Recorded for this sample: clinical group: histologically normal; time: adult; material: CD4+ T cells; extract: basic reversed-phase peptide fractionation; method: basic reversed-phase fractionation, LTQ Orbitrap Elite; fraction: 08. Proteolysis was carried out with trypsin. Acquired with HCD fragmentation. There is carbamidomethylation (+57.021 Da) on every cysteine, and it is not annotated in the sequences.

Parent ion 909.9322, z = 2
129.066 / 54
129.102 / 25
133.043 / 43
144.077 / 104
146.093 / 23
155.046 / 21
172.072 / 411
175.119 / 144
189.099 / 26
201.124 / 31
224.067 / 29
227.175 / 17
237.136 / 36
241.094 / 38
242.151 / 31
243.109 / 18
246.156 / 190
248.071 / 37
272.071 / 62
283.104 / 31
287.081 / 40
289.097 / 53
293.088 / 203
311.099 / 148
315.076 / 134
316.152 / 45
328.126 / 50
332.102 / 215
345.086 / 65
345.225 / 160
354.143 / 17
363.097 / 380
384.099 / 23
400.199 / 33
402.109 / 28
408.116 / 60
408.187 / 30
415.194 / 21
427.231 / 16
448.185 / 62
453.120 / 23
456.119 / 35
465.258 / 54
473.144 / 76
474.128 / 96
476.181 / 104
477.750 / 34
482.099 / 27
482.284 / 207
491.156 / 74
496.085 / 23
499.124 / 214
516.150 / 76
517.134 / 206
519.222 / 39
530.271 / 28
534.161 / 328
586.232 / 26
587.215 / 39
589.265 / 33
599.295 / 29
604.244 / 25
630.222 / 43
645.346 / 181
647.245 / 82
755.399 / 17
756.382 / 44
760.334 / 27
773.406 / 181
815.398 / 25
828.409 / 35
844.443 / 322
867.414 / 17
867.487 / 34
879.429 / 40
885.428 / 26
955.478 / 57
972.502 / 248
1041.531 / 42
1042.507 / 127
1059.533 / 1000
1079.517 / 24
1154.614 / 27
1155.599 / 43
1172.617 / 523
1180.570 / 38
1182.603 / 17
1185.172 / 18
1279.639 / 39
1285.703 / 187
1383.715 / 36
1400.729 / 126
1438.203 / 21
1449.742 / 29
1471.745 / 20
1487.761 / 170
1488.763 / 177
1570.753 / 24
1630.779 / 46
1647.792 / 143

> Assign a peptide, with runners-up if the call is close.
[Carbamyl]-QCSDLLSQAQYHVAR [99%]

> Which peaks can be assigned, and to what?
175.12 = y1 +R, 246.16 = y2 +A, 345.23 = y3 +V, 482.28 = y4 +H, 645.35 = y5 +Y, 773.41 = y6 +Q, 844.44 = y7 +A, 972.50 = y8 +Q, 1059.53 = y9 +S, 530.27 = y9²⁺, 1172.62 = y10 +L, 1285.70 = y11 +L, 1400.73 = y12 +D, 1487.76 = y13 +S, 1647.79 = y14 +C, 172.07 = b1 +[Carbamyl]-Q, 332.10 = b2 +C, 534.16 = b4 +SD, 647.25 = b5 +L, 760.33 = b6 +L, 465.26 = y4-NH3, 756.38 = y6-NH3, 955.48 = y8-NH3, 1041.53 = y9-H2O, 1042.51 = y9-NH3, 1154.61 = y10-H2O, 1155.60 = y10-NH3, 1630.78 = y14-NH3, 815.40 = y14-H2O²⁺, 315.08 = b2-NH3, 402.11 = b3-NH3, 516.15 = b4-H2O, 517.13 = b4-NH3, 630.22 = b5-NH3, 144.08 = a1, 201.12 = internal LS, 227.18 = internal LL, 237.14 = internal HV, 248.07 = internal CS, 316.15 = internal SDL, 345.09 = internal CSD-H2O, 363.10 = internal CSD, 400.20 = internal YHV, 415.19 = internal SQAQ, 476.18 = internal CSDL, 133.04 = immonium C(cam), 1488.76 = y13 M+1

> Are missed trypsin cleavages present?
Zero.

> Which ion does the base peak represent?
For m/z 1059.533, the assignment is y9: the last 9 residues (SQAQYHVAR), charge 1+.

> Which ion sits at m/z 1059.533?
The ion observed at m/z 1059.533 is y9. It represents the last 9 residues (SQAQYHVAR), charge 1+.

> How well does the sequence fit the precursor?
With a calculated m/z of 909.9312, the error comes to +1.1 ppm.